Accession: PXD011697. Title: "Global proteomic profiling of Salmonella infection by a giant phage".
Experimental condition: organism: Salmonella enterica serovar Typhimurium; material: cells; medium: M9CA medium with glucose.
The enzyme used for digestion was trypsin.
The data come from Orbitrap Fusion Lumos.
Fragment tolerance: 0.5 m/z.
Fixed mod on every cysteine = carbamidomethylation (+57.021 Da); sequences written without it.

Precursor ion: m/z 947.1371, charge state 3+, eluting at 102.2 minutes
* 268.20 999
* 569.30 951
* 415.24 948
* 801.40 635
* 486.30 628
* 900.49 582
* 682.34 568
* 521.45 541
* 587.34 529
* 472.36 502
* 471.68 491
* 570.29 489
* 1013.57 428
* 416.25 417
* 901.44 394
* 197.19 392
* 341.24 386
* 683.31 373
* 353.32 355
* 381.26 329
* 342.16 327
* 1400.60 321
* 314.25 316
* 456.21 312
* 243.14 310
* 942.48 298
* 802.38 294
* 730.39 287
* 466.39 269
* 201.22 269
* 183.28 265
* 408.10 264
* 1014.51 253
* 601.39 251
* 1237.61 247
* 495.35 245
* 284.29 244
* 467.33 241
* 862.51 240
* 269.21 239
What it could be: {"(+26)-LGAM(ox)ATINQVIDQETAQLVAEEMGHK": "very likely, 90%"}
Modifications: an acetaldehyde adduct on the N-terminus and oxidation on M4
Calculated mass: 2838.3892 Da
Precursor mass error: +0.1 ppm
Matched intensity: 56%
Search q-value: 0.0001
Residues the ladder does not order: L1-G2, I7-N8, V10-Q17, H25-K26
Fragment annotation: 197.19 b2+ | 268.20 b3+ | 284.29 y2+ | 341.24 y3+ | 408.10 b8++ | 415.24 b4+ | 472.36 y4+ | 486.30 b5+ | 569.30 b6-H2O+ | 587.34 b6+ | 601.39 y5+ | 730.39 y6+ | 801.40 y7+ | 802.38 y7+ isotope | 900.49 y8+ | 901.44 y8+ isotope | 942.48 b9+ | 1013.57 y9+ | 1014.51 y9+ isotope